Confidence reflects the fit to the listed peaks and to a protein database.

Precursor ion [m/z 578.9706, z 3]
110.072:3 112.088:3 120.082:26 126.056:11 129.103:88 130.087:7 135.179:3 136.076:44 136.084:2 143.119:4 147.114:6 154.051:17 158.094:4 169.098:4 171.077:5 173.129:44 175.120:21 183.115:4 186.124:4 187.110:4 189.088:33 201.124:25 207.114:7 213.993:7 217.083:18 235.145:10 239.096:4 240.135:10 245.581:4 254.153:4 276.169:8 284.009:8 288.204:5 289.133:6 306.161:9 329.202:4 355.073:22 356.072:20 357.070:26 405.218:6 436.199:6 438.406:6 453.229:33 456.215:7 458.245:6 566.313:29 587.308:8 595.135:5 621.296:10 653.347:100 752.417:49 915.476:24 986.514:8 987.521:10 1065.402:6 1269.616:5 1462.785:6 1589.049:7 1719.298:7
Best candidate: SEKEFKAYVSLFMR
ID confidence: near certain
Next best: none found
Theoretical neutral mass: 1733.8811 Da
Mass error: +5.1 ppm
Bonds covered: 10 of 13
Protein match: Chromodomain-helicase-DNA-binding protein 4 (CHD4, Q14839)
Location: 1452-1465
Species: Homo sapiens
Order not shown by the fragments: S1-E2, K3-F5
Peaks accounted for:
  112.088 imm R-NH3
  120.082 imm F
  136.076 imm Y
  158.094 y1-NH3
  169.098 internal-VS-H2O
  173.129 internal-SL-CO
  175.120 y1
  183.115 internal-SL-H2O
  187.110 internal-VS
  189.088 a2
  201.124 internal-SL
  217.083 b2
  289.133 y2-NH3
  306.161 y2
  405.218 internal-KEF
  436.199 y3-NH3
  453.229 y3
  456.215 b4-H2O
  458.245 y7++
  566.313 y4
  621.296 b5
  653.347 y5
  752.417 y6
  915.476 y7
  986.514 y8

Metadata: Species sampled: Homo sapiens. The protein sample was treated with trypsin for digestion. Fragmentation mode: HCD.